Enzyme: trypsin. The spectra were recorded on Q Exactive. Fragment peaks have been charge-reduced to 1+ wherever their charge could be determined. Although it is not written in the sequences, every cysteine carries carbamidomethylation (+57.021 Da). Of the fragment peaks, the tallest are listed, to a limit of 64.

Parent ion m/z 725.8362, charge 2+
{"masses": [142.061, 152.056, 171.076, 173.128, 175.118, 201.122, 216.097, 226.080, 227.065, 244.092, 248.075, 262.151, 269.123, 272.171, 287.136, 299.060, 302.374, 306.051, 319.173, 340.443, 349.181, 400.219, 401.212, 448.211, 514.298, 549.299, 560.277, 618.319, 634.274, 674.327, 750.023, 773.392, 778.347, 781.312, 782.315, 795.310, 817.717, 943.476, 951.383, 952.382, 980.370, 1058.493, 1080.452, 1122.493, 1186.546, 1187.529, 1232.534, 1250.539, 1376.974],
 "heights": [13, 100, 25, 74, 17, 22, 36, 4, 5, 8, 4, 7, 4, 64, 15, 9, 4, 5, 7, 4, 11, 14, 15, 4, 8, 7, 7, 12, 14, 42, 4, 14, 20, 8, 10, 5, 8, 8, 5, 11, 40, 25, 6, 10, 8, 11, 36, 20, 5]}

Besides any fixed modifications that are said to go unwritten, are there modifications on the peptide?
Yes, the following: oxidation on M6.

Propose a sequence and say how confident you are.
- TVQDSM[+15.9949]VCLEPR - 0.99

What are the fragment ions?
173.128: a2
175.118: y1
201.122: b2
272.171: y2
401.212: y3
514.298: y4
674.327: y5
773.392: y6
1058.493: y9-CH4SO
1122.493: y9
1186.546: y10-CH4SO
1232.534: y10-H2O
1250.539: y10

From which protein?
Kynureninase (kynu-1, Q18026), residues 195 to 206.

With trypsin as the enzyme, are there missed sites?
No, none.

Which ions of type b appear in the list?
b2.

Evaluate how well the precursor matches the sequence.
Error -0.9 ppm vs. calculated m/z 725.8369.